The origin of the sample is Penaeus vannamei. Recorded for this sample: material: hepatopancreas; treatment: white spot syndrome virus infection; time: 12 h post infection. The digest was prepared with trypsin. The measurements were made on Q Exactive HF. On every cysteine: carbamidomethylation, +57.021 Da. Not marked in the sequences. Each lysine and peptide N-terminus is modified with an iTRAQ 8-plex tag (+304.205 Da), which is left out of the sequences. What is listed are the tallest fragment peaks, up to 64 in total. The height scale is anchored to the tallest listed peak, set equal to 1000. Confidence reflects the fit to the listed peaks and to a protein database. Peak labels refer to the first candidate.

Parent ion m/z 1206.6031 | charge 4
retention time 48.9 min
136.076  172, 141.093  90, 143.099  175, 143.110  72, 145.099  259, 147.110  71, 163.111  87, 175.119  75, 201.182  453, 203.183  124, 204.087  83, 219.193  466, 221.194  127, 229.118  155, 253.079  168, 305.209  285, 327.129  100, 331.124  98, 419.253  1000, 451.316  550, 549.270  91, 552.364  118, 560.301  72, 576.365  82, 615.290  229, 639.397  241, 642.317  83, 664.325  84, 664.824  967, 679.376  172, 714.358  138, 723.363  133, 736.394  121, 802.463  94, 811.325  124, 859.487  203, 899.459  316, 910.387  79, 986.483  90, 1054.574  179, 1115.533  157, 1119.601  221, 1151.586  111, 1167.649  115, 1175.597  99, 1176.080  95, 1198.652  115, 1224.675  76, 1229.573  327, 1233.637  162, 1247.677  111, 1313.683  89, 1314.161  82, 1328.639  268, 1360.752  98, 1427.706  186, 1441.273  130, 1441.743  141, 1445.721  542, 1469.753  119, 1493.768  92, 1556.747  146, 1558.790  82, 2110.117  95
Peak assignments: 451.316 y1; 552.364 y2; 639.397 y3; 802.463 y4; 859.487 y5; 1119.601 y7; 560.301 y7^2; 1233.637 y8; 1445.721 y10; 723.363 y10^2; 1558.790 y11; 1313.683 y17^2; 1469.753 y21^2; 419.253 b1; 679.376 b3; 736.394 b4; 899.459 b5; 986.483 b6; 1115.533 b7; 1229.573 b8; 1328.639 b9; 1427.706 b10; 1556.747 b11; 714.358 y10-H2O^2; 229.118 VE internal; 327.129 PDN internal; 331.124 SEN internal; 136.076 imm(Y)
Candidate peptides:
1. NPYGYSENVVEISEGPSAFEETEKIPDNPYGYSTK (confidence 0.99)
Modified residues: only the fixed ones | Calculated monoisotopic mass: 4822.3906 Da | Precursor mass error: -1.5 ppm | Bonds covered: 21 of 34 | Precursor neutral mass: 4822.383 Da